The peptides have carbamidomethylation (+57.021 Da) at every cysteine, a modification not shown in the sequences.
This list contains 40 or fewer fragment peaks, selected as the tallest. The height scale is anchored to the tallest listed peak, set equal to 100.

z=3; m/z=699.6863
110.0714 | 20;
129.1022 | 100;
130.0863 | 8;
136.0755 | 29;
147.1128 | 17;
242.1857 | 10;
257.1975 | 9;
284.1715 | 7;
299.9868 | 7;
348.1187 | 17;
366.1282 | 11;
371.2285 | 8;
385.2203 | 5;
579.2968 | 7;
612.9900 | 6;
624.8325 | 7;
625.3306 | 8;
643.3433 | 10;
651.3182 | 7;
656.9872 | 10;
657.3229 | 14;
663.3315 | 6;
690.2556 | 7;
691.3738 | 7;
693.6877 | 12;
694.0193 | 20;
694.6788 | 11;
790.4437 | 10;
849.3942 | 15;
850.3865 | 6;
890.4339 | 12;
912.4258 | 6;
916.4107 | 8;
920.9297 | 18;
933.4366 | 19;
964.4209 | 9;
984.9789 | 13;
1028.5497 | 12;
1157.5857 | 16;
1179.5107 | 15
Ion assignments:
b2++: 129.1022
immonium H: 110.0714
p-H2O+++ 13C: 694.0193
y16++: 920.9297
y1+: 147.1128
y7+: 849.3942
y10+: 1179.5107
y17+++ 13C: 657.3229
y17++: 984.9789
p-H2O+++: 693.6877
b7+: 790.4437
y17+++: 656.9872
y8+: 964.4209
b2+: 257.1975
y1-NH3+: 130.0863
b11++ 13C: 625.3306
y2+: 284.1715
b6+: 691.3738
b11++: 624.8325
y5+: 663.3315
y16-NH3++: 912.4258
y3+: 385.2203
First choice: KKGFTEVKSQN[Deamidated]GEFMTHK [very high, 99%]
Elemental formula: C92H145N25O29S
Error: +0.5 ppm
Matched intensity: 62%
Species: Homo sapiens

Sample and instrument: The specimen is from Homo sapiens. Conditions of this sample: run type: fraction series; material: ureter tissue; clinical group: healthy; extract: whole tissue protein extract, OFFGel isoelectric focusing prefractionation, tryptic digest; method: Q Exactive, 120 min reversed-phase gradient, DDA; fraction: OFFGel fraction 5. Protease for the digest: trypsin. Tandem mass spectra were obtained by HCD.